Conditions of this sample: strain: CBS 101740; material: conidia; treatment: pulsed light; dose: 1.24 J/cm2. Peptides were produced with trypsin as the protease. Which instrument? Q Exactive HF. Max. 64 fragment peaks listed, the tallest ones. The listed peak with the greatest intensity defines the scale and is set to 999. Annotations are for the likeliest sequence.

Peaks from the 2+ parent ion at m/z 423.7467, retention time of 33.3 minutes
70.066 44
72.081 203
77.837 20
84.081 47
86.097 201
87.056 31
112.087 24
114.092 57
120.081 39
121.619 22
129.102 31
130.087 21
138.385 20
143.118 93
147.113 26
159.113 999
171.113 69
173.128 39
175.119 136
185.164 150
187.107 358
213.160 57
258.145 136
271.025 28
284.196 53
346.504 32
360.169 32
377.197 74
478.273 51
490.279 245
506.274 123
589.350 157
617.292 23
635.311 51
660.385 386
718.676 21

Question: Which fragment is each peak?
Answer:
mz,ion
175.119,y1
377.197,y3
490.279,y4
589.350,y5
660.385,y6
187.107,b2
258.145,b3
360.169,y3-NH3
159.113,a2
143.118,internal VA-CO
171.113,internal VA
185.164,internal VL-CO
213.160,internal VL
284.196,internal AVL
72.081,immonium V
86.097,immonium L/I
112.087,immonium R-NH3

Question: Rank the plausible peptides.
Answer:
* SVAVLMAR - 99%

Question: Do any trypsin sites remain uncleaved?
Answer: The peptide contains none.

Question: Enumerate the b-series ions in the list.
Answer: b2 and b3.

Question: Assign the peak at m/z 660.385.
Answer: Assignment for m/z 660.385: y6, i.e. the last 6 residues (AVLMAR), charge 1+.

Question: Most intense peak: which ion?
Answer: m/z 159.113 is labelled a2, which refers to the first 2 residues (SV), charge 1+, minus CO.